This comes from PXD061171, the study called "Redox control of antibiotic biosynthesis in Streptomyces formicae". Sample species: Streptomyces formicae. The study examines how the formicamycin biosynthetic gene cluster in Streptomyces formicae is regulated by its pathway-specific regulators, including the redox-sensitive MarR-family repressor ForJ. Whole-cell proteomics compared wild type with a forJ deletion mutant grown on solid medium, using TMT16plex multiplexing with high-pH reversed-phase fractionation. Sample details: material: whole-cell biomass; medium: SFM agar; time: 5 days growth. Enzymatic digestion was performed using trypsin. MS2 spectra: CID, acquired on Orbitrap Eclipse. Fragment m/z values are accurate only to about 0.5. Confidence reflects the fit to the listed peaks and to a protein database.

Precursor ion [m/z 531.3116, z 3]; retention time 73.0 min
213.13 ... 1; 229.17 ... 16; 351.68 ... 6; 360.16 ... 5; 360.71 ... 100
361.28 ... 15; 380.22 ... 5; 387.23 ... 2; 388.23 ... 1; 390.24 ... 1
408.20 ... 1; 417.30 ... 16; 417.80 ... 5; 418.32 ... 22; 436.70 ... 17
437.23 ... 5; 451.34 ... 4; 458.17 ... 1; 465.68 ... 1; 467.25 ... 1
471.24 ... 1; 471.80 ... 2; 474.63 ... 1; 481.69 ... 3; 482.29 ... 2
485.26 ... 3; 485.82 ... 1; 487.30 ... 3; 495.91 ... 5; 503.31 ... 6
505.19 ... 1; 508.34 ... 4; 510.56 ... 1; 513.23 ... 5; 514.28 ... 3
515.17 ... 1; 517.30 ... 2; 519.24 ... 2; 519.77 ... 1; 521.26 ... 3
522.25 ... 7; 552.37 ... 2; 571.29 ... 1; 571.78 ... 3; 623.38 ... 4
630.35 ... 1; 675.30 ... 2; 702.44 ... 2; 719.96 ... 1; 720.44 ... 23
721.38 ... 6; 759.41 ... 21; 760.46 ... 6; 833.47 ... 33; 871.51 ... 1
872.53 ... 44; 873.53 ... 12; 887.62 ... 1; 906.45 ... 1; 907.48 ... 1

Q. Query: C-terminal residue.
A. Lysine, K.

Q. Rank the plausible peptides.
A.
- (tmtpro)-DPLELPDGK(tmtpro) | near certain, 99%

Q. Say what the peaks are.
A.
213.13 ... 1 ?; 229.17 ... 16 ?; 351.68 ... 6 y4-H2O++; 360.16 ... 5 ?; 360.71 ... 100 y4++
361.28 ... 15 ?; 380.22 ... 5 b4++; 387.23 ... 2 ?; 388.23 ... 1 ?; 390.24 ... 1 ?
408.20 ... 1 ?; 417.30 ... 16 y5++; 417.80 ... 5 ?; 418.32 ... 22 ?; 436.70 ... 17 b5++
437.23 ... 5 ?; 451.34 ... 4 y1; 458.17 ... 1 ?; 465.68 ... 1 ?; 467.25 ... 1 ?
471.24 ... 1 ?; 471.80 ... 2 ?; 474.63 ... 1 ?; 481.69 ... 3 ?; 482.29 ... 2 ?
485.26 ... 3 b6++; 485.82 ... 1 ?; 487.30 ... 3 ?; 495.91 ... 5 ?; 503.31 ... 6 ?
505.19 ... 1 ?; 508.34 ... 4 y2; 510.56 ... 1 ?; 513.23 ... 5 ?; 514.28 ... 3 ?
515.17 ... 1 ?; 517.30 ... 2 ?; 519.24 ... 2 ?; 519.77 ... 1 ?; 521.26 ... 3 ?
522.25 ... 7 ?; 552.37 ... 2 ?; 571.29 ... 1 ?; 571.78 ... 3 ?; 623.38 ... 4 y3
630.35 ... 1 ?; 675.30 ... 2 ?; 702.44 ... 2 ?; 719.96 ... 1 ?; 720.44 ... 23 y4
721.38 ... 6 y4 M+1; 759.41 ... 21 b4; 760.46 ... 6 b4 M+1; 833.47 ... 33 y5; 871.51 ... 1 ?
872.53 ... 44 b5; 873.53 ... 12 b5 M+1; 887.62 ... 1 ?; 906.45 ... 1 ?; 907.48 ... 1 ?

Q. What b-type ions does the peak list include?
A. b4, b5 and b6.

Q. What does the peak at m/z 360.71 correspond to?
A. m/z 360.71 is due to y4++, that is, the last 4 residues (PDGK), charge 2+.

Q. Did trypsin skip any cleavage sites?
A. Zero.

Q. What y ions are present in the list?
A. y1, y2, y3, y4 and y5.